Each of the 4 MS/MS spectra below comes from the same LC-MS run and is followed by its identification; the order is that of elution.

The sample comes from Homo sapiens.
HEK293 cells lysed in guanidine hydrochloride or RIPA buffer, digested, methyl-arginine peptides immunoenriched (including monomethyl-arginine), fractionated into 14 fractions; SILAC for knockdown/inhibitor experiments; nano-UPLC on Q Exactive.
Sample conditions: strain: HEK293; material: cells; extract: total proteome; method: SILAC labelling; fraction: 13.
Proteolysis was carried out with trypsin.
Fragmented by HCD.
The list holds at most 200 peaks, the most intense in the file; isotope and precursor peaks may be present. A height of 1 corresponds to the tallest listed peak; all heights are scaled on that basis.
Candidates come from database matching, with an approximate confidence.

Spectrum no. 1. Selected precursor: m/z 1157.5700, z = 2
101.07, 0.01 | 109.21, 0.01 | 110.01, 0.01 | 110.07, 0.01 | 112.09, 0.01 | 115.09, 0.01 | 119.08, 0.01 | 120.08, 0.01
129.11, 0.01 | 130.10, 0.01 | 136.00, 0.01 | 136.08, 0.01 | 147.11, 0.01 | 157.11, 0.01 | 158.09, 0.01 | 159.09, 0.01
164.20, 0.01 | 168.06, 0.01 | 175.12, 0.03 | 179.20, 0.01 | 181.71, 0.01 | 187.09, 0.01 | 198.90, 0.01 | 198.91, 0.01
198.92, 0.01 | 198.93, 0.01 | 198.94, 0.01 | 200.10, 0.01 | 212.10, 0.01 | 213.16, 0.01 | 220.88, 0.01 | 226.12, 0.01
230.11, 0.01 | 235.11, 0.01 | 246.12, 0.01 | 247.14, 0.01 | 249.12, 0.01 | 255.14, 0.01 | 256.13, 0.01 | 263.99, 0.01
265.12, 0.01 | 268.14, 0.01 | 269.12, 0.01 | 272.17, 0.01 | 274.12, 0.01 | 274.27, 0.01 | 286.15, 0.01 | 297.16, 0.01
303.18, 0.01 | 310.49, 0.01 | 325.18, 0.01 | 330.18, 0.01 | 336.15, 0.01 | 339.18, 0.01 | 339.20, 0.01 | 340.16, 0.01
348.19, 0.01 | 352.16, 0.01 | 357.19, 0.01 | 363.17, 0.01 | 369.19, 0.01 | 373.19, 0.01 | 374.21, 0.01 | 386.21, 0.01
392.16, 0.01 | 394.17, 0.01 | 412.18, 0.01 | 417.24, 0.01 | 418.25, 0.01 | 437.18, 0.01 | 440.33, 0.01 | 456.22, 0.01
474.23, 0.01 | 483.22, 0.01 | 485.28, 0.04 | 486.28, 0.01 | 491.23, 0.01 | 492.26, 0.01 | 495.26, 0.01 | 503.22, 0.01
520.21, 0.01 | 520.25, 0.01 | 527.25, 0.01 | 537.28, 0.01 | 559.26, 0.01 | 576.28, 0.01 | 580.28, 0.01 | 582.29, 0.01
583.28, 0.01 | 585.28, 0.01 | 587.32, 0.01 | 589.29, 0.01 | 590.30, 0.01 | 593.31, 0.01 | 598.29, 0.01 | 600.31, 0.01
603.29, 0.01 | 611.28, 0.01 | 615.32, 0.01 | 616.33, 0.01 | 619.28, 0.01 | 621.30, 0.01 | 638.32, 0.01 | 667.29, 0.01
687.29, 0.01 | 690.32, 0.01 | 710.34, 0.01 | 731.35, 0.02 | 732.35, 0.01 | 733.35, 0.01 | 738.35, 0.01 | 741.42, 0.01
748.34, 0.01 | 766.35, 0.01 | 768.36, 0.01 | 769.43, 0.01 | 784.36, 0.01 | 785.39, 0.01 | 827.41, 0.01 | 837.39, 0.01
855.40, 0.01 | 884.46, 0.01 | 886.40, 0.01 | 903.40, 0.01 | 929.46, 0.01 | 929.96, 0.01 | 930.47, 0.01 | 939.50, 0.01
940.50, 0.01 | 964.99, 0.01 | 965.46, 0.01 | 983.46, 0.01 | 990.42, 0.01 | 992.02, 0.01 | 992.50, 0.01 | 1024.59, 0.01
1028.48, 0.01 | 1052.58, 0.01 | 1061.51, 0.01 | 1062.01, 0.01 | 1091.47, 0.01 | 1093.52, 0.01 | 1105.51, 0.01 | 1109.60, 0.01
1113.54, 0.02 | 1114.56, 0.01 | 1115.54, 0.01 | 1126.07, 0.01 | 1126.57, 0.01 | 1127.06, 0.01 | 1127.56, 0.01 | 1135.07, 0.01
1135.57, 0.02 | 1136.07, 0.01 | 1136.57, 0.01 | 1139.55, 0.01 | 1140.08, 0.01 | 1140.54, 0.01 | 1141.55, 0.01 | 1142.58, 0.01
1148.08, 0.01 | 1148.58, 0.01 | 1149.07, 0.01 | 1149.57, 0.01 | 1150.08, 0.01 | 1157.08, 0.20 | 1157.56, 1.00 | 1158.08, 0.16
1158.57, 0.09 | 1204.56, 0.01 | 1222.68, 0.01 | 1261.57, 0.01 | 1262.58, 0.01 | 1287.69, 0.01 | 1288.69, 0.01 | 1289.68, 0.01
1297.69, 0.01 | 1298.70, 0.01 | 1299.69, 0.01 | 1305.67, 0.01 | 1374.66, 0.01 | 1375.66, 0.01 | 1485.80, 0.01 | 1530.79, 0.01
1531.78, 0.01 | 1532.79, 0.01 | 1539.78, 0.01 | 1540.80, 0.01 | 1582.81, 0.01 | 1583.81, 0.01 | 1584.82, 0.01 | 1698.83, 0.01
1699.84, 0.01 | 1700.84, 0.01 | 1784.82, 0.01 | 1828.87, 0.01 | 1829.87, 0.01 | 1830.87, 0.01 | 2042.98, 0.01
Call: TQTQRPNLIGLTSGDMDVNPR picked at isotope +1 0.90
Chemical formula: C95H161N31O34S; Share of listed intensity explained: 22%; Species: Homo sapiens
Fragment annotation:
101.07 → immonium Q
112.09 → immonium R-NH3
129.11 → immonium R
157.11 → y1-H2O+
158.09 → y1-NH3+
175.12 → y1+
212.10 → b2-H2O+
230.11 → b2+
255.14 → y2-NH3+
272.17 → y2+
325.18 → internal PNL
369.19 → y3-NH3+
386.21 → y3+
485.28 → y4+
486.28 → y4+ 13C
582.29 → y5-H2O+
583.28 → y5-NH3+
587.32 → a5+
598.29 → b5-NH3+
600.31 → y5+
615.32 → b5+
731.35 → y6+
732.35 → y6+ 13C
733.35 → y6+ 13C2
903.40 → y8+
939.50 → b8+
940.50 → b8+ 13C
990.42 → y9+
1052.58 → b9+
1061.51 → b20-NH3++
1062.01 → b20-NH3++ 13C
1091.47 → y10+
1109.60 → b10+
1148.08 → p-H2O++
1148.58 → p-H2O++ 13C
1149.07 → p-H2O++ 13C2
1149.57 → p-H2O++ 13C3
1157.08 → p++
1204.56 → y11+
1222.68 → b11+
1261.57 → y12+
1262.58 → y12+ 13C
1374.66 → y13+
1375.66 → y13+ 13C
1582.81 → b15+
1583.81 → b15+ 13C
1584.82 → b15+ 13C2
1698.83 → y16+
1699.84 → y16+ 13C
1700.84 → y16+ 13C2
1828.87 → b17+
1829.87 → b17+ 13C
1830.87 → b17+ 13C2

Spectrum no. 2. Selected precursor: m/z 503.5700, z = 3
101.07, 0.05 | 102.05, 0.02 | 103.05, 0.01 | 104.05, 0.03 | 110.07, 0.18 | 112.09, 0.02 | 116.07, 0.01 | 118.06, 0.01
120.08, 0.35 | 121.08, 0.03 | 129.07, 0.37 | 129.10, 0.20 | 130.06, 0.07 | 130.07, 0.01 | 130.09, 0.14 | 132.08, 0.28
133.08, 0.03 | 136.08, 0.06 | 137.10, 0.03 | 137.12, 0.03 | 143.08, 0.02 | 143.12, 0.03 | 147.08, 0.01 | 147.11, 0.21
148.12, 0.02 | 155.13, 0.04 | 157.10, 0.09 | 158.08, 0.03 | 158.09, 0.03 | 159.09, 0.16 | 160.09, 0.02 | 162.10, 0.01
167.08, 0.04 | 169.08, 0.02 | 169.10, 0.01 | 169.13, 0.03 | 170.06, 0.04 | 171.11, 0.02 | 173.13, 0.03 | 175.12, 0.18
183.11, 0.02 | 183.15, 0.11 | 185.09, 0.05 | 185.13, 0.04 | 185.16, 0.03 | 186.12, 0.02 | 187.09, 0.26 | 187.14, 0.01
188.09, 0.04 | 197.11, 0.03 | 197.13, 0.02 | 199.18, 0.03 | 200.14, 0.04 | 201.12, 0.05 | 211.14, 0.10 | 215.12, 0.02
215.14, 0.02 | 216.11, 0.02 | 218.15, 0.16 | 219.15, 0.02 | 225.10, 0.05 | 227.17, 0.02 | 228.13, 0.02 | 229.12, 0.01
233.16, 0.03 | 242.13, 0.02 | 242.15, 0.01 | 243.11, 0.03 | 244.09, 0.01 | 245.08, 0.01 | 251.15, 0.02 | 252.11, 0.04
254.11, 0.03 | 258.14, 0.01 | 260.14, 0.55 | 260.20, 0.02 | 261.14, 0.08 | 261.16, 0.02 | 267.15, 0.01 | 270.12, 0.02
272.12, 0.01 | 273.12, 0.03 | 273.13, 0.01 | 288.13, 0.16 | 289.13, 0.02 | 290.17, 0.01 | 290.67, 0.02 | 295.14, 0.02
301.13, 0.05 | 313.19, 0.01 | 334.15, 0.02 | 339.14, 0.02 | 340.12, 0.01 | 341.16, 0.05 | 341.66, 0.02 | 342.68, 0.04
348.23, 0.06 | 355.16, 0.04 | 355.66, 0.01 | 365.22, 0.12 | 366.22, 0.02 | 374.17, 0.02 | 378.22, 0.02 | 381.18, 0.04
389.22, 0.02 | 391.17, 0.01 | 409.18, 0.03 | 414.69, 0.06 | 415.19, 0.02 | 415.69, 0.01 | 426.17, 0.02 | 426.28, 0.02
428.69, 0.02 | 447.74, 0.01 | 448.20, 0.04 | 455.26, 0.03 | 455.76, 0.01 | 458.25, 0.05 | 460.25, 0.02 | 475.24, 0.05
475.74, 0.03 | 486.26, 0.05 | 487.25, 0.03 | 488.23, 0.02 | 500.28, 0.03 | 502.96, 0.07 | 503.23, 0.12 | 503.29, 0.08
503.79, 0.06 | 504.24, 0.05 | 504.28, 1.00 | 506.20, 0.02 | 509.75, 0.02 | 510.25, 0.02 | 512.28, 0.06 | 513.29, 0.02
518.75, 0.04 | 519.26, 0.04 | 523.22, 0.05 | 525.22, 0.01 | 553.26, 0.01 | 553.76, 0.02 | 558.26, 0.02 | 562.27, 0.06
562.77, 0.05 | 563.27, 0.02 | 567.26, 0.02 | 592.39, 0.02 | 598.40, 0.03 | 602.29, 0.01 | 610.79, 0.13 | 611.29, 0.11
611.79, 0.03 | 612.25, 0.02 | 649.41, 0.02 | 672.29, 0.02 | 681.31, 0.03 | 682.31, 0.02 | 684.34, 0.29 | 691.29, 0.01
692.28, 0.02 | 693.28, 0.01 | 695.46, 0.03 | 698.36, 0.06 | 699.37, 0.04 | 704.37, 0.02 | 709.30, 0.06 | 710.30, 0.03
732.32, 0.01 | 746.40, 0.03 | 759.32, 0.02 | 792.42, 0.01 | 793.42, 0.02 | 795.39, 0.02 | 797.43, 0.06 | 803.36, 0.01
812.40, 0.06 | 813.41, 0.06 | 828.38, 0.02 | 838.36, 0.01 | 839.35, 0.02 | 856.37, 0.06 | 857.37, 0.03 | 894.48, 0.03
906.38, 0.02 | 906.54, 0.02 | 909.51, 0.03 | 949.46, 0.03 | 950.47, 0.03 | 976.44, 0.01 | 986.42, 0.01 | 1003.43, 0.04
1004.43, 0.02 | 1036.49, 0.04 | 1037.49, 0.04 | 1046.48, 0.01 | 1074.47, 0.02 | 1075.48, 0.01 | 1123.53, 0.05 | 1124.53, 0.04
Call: TWPSSHNWFFAK picked at isotope +1 0.90
Chemical formula: C74H94N18O17; Share of listed intensity explained: 40%; Species: Homo sapiens
Fragment annotation:
110.07 → immonium H
120.08 → immonium F
121.08 → immonium F 13C
129.10 → y1-H2O+
130.09 → y1-NH3+
147.11 → y1+
148.12 → y1+ 13C
159.09 → immonium W
160.09 → immonium W 13C
183.11 → y3++
200.14 → y2-H2O+
201.12 → y2-NH3+
218.15 → y2+
254.11 → internal PSS-H2O
260.14 → a2+
261.14 → a2+ 13C
270.12 → b2-H2O+
272.12 → internal PSS
288.13 → b2+
289.13 → b2+ 13C
339.14 → internal SHN
365.22 → y3+
366.22 → y3+ 13C
409.18 → internal PSSH
426.17 → internal SSHN
448.20 → internal NWF
475.24 → y7++
475.74 → y7++ 13C
509.75 → y8-H2O++
510.25 → y8-H2O++ 13C
512.28 → y4+
513.29 → y4+ 13C
518.75 → y8++
519.26 → y8++ 13C
523.22 → internal PSSHN
525.22 → internal SHNW
553.26 → y9-H2O++
553.76 → y9-NH3++
562.27 → y9++
562.77 → y9++ 13C
563.27 → y9++ 13C2
602.29 → y10-NH3++
610.79 → y10++
611.29 → y10++ 13C
611.79 → y10++ 13C2
681.31 → b11++
698.36 → y5+
699.37 → y5+ 13C
709.30 → internal PSSHNW
710.30 → internal PSSHNW 13C
812.40 → y6+
813.41 → y6+ 13C
949.46 → y7+
950.47 → y7+ 13C
1036.49 → y8+
1037.49 → y8+ 13C
1123.53 → y9+
1124.53 → y9+ 13C

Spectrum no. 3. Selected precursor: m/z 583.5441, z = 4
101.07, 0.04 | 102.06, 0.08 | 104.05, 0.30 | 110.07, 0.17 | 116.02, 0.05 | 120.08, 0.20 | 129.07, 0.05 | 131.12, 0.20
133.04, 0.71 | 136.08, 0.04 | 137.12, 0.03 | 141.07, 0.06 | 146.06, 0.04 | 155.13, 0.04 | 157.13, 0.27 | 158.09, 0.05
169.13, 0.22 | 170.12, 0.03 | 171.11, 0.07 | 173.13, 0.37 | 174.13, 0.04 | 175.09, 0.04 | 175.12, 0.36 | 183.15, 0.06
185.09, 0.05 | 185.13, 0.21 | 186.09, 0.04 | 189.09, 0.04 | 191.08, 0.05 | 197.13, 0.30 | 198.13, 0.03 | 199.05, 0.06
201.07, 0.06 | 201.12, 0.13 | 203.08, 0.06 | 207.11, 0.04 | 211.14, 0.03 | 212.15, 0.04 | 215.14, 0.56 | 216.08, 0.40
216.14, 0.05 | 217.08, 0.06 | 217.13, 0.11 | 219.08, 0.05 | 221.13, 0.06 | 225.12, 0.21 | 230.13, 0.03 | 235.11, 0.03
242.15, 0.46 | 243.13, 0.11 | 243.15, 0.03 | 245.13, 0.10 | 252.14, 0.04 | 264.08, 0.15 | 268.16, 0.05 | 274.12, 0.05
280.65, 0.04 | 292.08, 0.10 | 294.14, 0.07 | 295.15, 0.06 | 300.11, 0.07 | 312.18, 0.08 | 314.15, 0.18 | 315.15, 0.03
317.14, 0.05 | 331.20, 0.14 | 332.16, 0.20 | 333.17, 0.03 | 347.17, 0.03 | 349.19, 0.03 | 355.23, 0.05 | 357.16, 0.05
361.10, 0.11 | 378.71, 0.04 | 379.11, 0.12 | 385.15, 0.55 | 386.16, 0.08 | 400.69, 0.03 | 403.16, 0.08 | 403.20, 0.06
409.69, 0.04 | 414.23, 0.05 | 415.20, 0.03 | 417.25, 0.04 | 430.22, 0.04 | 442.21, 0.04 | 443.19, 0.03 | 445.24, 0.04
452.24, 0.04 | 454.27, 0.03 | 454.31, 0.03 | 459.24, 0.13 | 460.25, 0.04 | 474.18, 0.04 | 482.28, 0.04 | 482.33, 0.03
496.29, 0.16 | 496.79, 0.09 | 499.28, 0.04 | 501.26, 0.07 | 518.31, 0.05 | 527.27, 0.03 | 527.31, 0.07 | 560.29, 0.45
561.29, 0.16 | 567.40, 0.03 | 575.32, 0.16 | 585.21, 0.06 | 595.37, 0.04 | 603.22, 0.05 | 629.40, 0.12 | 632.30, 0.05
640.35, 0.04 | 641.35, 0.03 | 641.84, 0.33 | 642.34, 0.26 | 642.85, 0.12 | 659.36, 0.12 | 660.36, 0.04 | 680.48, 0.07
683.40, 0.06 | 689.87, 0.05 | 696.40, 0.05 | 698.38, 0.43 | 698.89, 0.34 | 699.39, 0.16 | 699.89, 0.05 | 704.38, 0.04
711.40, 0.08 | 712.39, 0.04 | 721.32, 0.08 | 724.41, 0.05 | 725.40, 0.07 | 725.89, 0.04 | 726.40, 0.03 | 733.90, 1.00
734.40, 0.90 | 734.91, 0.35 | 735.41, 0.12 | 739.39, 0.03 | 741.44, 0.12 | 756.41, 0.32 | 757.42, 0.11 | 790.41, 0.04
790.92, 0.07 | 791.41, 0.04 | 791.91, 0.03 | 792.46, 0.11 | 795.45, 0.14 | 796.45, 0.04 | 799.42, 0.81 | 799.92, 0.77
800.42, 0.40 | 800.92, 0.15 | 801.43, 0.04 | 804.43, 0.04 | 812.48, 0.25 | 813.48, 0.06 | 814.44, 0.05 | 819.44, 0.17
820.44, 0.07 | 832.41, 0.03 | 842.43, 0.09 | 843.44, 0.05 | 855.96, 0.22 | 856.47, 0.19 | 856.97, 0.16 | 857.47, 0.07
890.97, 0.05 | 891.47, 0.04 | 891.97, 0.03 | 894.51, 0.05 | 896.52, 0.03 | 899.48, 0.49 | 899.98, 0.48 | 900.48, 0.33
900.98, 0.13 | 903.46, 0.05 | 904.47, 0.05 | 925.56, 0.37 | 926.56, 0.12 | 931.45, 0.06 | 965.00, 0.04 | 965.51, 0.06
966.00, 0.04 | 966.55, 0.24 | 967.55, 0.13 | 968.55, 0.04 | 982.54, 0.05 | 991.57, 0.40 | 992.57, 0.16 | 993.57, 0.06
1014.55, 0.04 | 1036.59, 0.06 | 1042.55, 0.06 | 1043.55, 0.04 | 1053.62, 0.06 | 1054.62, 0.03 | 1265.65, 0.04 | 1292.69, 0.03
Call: ELC(+57.02)MSLMAIC(+57.02)RPLPVTFHR 0.99
Chemical formula: C101H167N29O26S4; Precursor mass error: -2.0 ppm; Share of listed intensity explained: 70%; Species: Homo sapiens
Fragment annotation:
102.06 → a1+
104.05 → immonium M
110.07 → immonium H
120.08 → immonium F
133.04 → immonium C(cam)
157.13 → internal AI-CO
158.09 → y1-NH3+
169.13 → internal PV-CO
173.13 → internal SL-CO
174.13 → internal SL-CO 13C
175.09 → internal MA-CO
175.12 → y1+
183.15 → internal PL-CO
185.13 → internal AI
191.08 → internal MS-CO
197.13 → internal PV
198.13 → internal PV 13C
201.07 → internal MS-H2O
201.12 → internal SL
203.08 → internal MA
211.14 → internal PL
215.14 → a2+
216.14 → a2+ 13C
219.08 → internal MS
225.12 → b2-H2O+
230.13 → y3++
243.13 → b2+
264.08 → internal C(+57.02)M-CO
274.12 → internal LC(+57.02)
280.65 → y4++
292.08 → internal C(+57.02)M
312.18 → y2+
314.15 → internal MSL-H2O
315.15 → internal MSL-H2O 13C
317.14 → internal C(+57.02)R
332.16 → internal MSL
333.17 → internal MSL 13C
361.10 → internal C(+57.02)MS-H2O
378.71 → y6++
379.11 → internal C(+57.02)MS
385.15 → b3-H2O+
386.16 → b3-H2O+ 13C
403.16 → b3+
403.20 → internal SLMA
430.22 → internal IC(+57.02)R
445.24 → internal PVTF
459.24 → y3+
460.25 → y3+ 13C
501.26 → internal AIC(+57.02)R
527.27 → internal IC(+57.02)RP
560.29 → y4+
561.29 → y4+ 13C
603.22 → b5-H2O+
641.84 → y10++
642.34 → y10++ 13C
642.85 → y10++ 13C2
659.36 → y5+
660.36 → y5+ 13C
689.87 → y11-NH3++
698.38 → y11++
698.89 → y11++ 13C
699.39 → y11++ 13C2
699.89 → y11++ 13C3
725.40 → y12-NH3++
725.89 → y12-NH3++ 13C
726.40 → y12-NH3++ 13C2
733.90 → y12++
734.40 → y12++ 13C
734.91 → y12++ 13C2
735.41 → y12++ 13C3
739.39 → y6-NH3+
756.41 → y6+
757.42 → y6+ 13C
790.41 → y13-H2O++
790.92 → y13-NH3++
791.41 → y13-NH3++ 13C
791.91 → y13-NH3++ 13C2
799.42 → y13++
799.92 → y13++ 13C
800.42 → y13++ 13C2
800.92 → y13++ 13C3
855.96 → y14++
856.47 → y14++ 13C
856.97 → y14++ 13C2
857.47 → y14++ 13C3
890.97 → y15-NH3++
891.47 → y15-NH3++ 13C
891.97 → y15-NH3++ 13C2
899.48 → y15++
899.98 → y15++ 13C
900.48 → y15++ 13C2
900.98 → y15++ 13C3
965.00 → y16++
965.51 → y16++ 13C
966.00 → y16++ 13C2
966.55 → y8+
967.55 → y8+ 13C
968.55 → y8+ 13C2
1265.65 → y10-NH3+

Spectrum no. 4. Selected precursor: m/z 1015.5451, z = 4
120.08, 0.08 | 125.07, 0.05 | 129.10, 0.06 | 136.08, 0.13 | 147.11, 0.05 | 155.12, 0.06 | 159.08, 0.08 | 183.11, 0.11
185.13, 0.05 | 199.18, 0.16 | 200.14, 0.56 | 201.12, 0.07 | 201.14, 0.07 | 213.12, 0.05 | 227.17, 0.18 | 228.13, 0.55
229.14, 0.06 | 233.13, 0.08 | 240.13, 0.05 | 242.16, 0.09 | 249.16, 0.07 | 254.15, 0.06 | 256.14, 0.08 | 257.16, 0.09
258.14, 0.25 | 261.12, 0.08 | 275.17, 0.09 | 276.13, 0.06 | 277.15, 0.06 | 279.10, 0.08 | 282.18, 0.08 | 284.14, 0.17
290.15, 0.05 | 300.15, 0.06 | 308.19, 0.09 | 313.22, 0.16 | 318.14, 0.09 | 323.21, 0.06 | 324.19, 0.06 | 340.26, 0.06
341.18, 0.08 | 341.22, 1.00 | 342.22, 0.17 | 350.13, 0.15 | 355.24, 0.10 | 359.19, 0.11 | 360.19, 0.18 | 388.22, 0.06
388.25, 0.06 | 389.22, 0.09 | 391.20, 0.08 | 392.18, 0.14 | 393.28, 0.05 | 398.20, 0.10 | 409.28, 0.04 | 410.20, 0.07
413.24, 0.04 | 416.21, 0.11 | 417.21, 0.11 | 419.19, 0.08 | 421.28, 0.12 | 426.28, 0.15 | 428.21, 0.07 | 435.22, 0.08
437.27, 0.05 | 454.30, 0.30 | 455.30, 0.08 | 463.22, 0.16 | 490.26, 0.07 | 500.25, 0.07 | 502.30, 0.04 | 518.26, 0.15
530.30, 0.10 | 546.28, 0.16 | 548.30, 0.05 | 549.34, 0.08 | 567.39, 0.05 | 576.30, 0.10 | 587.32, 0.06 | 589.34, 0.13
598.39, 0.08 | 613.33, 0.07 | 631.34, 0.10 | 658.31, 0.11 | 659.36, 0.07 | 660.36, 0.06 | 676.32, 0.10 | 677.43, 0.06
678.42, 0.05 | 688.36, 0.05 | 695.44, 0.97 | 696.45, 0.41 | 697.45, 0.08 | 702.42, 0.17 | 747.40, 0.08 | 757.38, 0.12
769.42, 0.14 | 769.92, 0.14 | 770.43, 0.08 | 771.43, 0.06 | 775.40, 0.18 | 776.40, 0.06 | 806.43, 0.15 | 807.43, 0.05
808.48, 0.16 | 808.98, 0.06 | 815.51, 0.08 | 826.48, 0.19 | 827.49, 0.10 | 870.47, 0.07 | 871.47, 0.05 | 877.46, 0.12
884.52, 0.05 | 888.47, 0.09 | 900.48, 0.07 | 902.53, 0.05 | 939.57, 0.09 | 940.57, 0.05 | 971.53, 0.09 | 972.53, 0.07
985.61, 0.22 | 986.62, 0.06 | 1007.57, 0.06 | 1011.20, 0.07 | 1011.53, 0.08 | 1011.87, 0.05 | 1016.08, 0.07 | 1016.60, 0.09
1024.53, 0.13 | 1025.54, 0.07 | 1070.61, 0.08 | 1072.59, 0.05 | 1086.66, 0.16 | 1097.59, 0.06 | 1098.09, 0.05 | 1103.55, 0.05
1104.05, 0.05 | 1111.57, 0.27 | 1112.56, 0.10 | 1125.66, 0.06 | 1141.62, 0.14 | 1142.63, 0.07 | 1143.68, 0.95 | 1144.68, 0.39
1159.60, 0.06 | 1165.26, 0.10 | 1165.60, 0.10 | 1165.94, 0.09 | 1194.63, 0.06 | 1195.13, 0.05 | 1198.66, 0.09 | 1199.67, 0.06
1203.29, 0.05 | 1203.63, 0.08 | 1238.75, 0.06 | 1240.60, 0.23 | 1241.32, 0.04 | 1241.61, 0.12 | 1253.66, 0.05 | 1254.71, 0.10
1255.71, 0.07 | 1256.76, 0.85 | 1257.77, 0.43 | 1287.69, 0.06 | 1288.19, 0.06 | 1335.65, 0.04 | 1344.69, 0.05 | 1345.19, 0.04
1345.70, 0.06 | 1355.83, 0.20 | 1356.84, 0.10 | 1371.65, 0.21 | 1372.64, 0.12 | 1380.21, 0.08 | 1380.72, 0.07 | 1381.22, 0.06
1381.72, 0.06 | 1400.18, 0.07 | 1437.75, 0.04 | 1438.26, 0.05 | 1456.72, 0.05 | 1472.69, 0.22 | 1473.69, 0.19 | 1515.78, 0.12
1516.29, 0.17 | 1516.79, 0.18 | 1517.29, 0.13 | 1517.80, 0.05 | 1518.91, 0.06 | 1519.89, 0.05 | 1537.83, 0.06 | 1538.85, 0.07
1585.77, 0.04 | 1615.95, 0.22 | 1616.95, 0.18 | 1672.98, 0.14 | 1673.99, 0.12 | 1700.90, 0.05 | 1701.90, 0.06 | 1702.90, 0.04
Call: NLLILYDAIGTLADSVGHHLNKPEYIQMLMPPLIQK 0.90
Chemical formula: C186H300N46O51S2; Precursor mass error: -5.5 ppm; Share of listed intensity explained: 35%; Species: Homo sapiens
Fragment annotation:
129.10 → y1-H2O+
136.08 → immonium Y
147.11 → y1+
200.14 → a2+
201.14 → a2+ 13C
228.13 → b2+
229.14 → b2+ 13C
257.16 → y2-H2O+
258.14 → y2-NH3+
275.17 → y2+
300.15 → internal DAI
308.19 → internal PPL
313.22 → a3+
323.21 → b3-H2O+
324.19 → b3-NH3+
340.26 → internal LLI
341.22 → b3+
342.22 → b3+ 13C
350.13 → internal YDA
388.25 → y3+
392.18 → internal LYD
421.28 → internal PPLI
437.27 → b4-NH3+
454.30 → b4+
455.30 → b4+ 13C
463.22 → internal LYDA
518.26 → internal KPEY
549.34 → internal PPLIQ
567.39 → b5+
598.39 → y5+
678.42 → y6-NH3+
695.44 → y6+
696.45 → y6+ 13C
697.45 → y6+ 13C2
826.48 → y7+
827.49 → y7+ 13C
939.57 → y8+
1070.61 → y9+
1198.66 → y10+
1199.67 → y10+ 13C
1344.69 → y23++
1345.19 → y23++ 13C
1345.70 → y23++ 13C2
1380.21 → y24++
1380.72 → y24++ 13C
1381.22 → y24++ 13C2
1381.72 → y24++ 13C3
1515.78 → y27++
1516.29 → y27++ 13C
1516.79 → y27++ 13C2
1517.29 → y27++ 13C3
1700.90 → y14+
1701.90 → y14+ 13C
1702.90 → y14+ 13C2